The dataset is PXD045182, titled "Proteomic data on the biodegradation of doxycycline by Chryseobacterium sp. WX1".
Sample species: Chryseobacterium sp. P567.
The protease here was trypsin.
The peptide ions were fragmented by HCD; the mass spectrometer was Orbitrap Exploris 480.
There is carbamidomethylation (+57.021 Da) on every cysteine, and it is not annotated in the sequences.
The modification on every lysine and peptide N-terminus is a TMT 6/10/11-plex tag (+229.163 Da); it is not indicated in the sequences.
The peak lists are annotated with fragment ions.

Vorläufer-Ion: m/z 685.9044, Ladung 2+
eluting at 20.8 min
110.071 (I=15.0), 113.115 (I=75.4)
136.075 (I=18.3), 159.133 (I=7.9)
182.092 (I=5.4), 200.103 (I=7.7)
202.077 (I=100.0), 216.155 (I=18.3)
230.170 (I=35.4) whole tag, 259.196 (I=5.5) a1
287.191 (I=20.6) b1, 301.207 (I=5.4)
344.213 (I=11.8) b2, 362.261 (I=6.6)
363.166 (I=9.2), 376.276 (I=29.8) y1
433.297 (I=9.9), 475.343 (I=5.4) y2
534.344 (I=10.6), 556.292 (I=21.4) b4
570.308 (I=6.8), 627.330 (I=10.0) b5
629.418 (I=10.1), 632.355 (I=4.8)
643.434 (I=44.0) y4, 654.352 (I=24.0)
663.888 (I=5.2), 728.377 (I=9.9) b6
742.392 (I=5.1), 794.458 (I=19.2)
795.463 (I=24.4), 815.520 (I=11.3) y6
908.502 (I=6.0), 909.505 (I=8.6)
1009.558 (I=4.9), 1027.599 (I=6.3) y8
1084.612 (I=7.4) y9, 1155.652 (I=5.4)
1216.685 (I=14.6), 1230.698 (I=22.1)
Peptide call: GGPDATPAVK
Match confidence: confident, 99%
Alternatives: n/a
Bonds covered: 7 of 9
Protein: OmpH family outer membrane protein (EU348_12730, A0A411DNX3)